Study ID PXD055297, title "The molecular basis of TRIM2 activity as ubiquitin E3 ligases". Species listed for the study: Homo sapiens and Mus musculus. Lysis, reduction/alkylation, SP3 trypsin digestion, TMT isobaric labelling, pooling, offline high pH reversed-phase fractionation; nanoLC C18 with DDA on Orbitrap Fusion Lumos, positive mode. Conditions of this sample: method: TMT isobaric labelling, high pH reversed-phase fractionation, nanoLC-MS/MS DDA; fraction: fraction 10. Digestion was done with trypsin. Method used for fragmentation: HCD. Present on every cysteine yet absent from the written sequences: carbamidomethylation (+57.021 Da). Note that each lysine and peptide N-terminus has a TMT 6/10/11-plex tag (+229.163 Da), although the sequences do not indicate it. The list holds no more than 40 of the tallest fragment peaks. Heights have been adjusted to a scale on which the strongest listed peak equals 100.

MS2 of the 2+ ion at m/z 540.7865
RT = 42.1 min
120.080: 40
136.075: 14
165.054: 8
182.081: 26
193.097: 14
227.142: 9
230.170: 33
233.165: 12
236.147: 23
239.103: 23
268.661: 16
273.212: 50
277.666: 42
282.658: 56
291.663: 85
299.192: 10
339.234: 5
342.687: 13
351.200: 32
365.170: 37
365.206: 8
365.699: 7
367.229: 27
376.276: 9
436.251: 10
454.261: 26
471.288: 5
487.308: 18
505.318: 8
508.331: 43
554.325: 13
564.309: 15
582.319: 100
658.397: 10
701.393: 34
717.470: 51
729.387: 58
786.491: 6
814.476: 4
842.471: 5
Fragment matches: 182.081 y1 +Y | 239.103 y2 +G | 367.229 b1 +H | 454.261 b2 +S | 582.319 b3 +Q | 729.387 b4 +F | 842.471 b5 +I | 436.251 b2-H2O | 564.309 b3-H2O | 339.234 a1 | 554.325 a3 | 701.393 a4 | 814.476 a5 | 120.080 imm F | 136.075 imm Y | 230.170 whole tag
Peptide: HSQFIGY
How sure: likely, 75%
Not ruled out: HSQFLGY, long shot, 25%
The I/L forms fit the peaks equally well.
Neutral mass: 1079.558 Da